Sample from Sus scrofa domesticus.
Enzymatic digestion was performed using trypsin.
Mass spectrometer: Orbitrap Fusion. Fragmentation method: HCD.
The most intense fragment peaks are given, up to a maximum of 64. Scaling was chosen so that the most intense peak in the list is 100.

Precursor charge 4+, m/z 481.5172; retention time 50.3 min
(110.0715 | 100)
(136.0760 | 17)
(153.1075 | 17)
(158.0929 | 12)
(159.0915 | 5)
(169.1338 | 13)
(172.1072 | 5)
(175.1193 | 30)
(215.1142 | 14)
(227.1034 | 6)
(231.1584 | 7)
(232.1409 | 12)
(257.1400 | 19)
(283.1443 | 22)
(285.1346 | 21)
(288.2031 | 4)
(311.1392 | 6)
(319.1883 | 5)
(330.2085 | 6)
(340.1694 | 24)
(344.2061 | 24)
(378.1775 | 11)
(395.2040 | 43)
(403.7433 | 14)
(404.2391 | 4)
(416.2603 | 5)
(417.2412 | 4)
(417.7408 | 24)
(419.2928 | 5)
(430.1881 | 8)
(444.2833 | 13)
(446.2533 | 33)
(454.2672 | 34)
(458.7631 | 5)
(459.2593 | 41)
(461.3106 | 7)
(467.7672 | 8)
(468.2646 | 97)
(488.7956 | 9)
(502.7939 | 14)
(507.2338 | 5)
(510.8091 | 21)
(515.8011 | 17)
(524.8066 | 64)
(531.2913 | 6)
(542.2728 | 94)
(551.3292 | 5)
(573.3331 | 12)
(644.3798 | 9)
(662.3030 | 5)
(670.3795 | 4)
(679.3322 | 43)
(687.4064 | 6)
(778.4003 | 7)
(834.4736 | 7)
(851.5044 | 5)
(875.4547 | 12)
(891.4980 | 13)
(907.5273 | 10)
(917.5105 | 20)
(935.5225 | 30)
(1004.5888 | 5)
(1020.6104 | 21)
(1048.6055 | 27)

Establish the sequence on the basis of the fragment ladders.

The neutral mass of the precursor (m/z 481.5172, 4+) is 1922.040 Da.

Here is the y series, read from the C-terminus and starting from water plus a proton (19.018):
y1 175.1193: +156.1015 = R
y2 232.1409: +57.0216 = G
y3 395.2040: +163.0631 = Y
y4 542.2728: +147.0688 = F
y5 679.3322: +137.0594 = H
y6 778.4003: +99.0681 = V
y7 875.4547: +97.0544 = P
Spacing between the final y ion and MH+: 1047.59 = a stretch that the mass alone does not identify

We read the b series from the N-terminus, starting from a proton (1.007):
b1 461.3106: +460.3033 = R with the terminal +304.21
b3 687.4064: +226.0958 = a mass that would fit E + P
b4 834.4736: +147.0672 = F
b5 935.5225: +101.0489 = T
b6 1048.6055: +113.0830 = L/I

The steps fix [iTRAQ8plex]-R(226.0958 Da)FTLPVHFYGR, where a mass stands for residues that they leave open. Any L could be I.

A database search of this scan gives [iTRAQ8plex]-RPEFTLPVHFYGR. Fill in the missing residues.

PE accounts for the 226.0958 gap (calc. 226.095).
Total: 1922.047 Da calculated, 1922.040 Da from the precursor.

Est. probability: 99%
Annotation: 110.07 (imm(H)), 136.08 (imm(Y)), 158.09 (y_1-NH3), 175.12 (y_1), 215.11 (y_2-NH3), 227.10 (PE internal), 231.16 (b_1^2), 232.14 (y_2), 257.14 (HF-CO internal), 283.14 (FY-CO internal), 285.13 (HF internal), 311.14 (FY internal), 340.17 (y_5^2), 344.21 (b_3^2), 378.18 (y_3-NH3), 395.20 (y_3), 417.74 (b_4^2), 459.26 (b_5-H2O^2), 461.31 (b_1), 468.26 (b_5^2), 515.80 (b_6-H2O^2), 524.81 (b_6^2), 542.27 (y_4), 573.33 (b_7^2), 662.30 (y_5-NH3), 670.38 (b_3-NH3), 679.33 (y_5), 687.41 (b_3), 778.40 (y_6), 834.47 (b_4), 875.45 (y_7), 907.53 (a_5), 917.51 (b_5-H2O), 935.52 (b_5), 1020.61 (a_6), 1048.61 (b_6)